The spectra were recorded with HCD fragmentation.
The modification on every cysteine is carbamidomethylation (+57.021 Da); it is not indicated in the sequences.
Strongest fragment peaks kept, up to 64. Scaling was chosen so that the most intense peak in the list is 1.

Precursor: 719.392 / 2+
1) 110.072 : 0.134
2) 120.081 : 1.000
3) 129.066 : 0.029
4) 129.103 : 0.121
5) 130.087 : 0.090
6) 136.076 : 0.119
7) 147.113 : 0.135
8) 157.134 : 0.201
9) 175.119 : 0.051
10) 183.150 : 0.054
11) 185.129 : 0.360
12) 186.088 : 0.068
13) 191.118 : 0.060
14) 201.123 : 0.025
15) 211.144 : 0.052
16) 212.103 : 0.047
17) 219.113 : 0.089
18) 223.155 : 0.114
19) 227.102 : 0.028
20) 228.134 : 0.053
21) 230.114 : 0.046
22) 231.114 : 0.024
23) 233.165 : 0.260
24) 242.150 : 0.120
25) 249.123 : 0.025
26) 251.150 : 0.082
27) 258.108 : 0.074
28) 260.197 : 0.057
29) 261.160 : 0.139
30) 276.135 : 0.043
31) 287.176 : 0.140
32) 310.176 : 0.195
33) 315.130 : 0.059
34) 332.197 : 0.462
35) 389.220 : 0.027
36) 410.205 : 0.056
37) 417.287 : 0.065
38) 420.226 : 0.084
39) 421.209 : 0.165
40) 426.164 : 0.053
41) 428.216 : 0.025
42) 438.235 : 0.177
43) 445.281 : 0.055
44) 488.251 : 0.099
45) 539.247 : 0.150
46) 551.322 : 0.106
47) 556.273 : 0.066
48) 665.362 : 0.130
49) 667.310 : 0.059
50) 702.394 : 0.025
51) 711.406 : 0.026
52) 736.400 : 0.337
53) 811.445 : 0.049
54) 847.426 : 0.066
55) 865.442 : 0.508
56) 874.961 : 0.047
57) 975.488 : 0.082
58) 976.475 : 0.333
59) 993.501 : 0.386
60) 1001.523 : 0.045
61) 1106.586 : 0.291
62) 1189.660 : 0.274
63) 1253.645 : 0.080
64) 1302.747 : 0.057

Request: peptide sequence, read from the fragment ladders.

The precursor sits at m/z 719.392 with charge 2+, so the neutral mass is 1436.769 Da.

y ions read from the C-terminal end; the starting point is water plus a proton (19.018):
y1 147.113: +128.095 = K
y2 310.176: +163.063 = Y
y3 438.235: +128.059 = Q
y4 551.322: +113.087 = L/I
y5 665.362: +114.040 = N
y6 736.400: +71.038 = A
y7 865.442: +129.042 = E
y8 993.501: +128.059 = Q
y9 1106.586: +113.085 = L/I
y10 1253.645: +147.059 = F
From the end of the y ladder to the whole peptide (MH+): 184.13 = possibly A + L/I

b ladder, read from the N-terminal end, beginning with a proton (1.007):
b2 185.129: +184.122 = possibly A + L/I
b3 332.197: +147.068 = F
b4 445.281: +113.084 = L/I

Putting the steps together: <184.122>FLQEANLQYK. This is not a full sequence. Each L may be isoleucine.

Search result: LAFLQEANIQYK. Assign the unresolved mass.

LA accounts for the 184.122 gap (calc. 184.121).
The whole peptide comes to 1436.766 Da, against 1436.769 measured.

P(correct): 0.99
Identified fragments: y1 at 147.113; y2 at 310.176; y3 at 438.235; y4 at 551.322; y5 at 665.362; y6 at 736.400; y7 at 865.442; y8 at 993.501; y9 at 1106.586; y10 at 1253.645; b2 at 185.129; b3 at 332.197; b4 at 445.281; y1-H2O at 129.103; y1-NH3 at 130.087; y3-H2O at 420.226; y3-NH3 at 421.209; y7-H2O at 847.426; y8-H2O at 975.488; y8-NH3 at 976.475; y8-H2O++ at 488.251; a2 at 157.134; a4 at 417.287; int(AN) at 186.088; int(AF-CO) at 191.118; int(AF) at 219.113; int(NI) at 228.134; int(QE-CO) at 230.114; int(FL-CO) at 233.165; int(LQ) at 242.150; int(QE) at 258.108; int(FL) at 261.160; int(EAN) at 315.130; int(FLQ) at 389.220; int(EANI) at 428.216; immonium F at 120.081; immonium Y at 136.076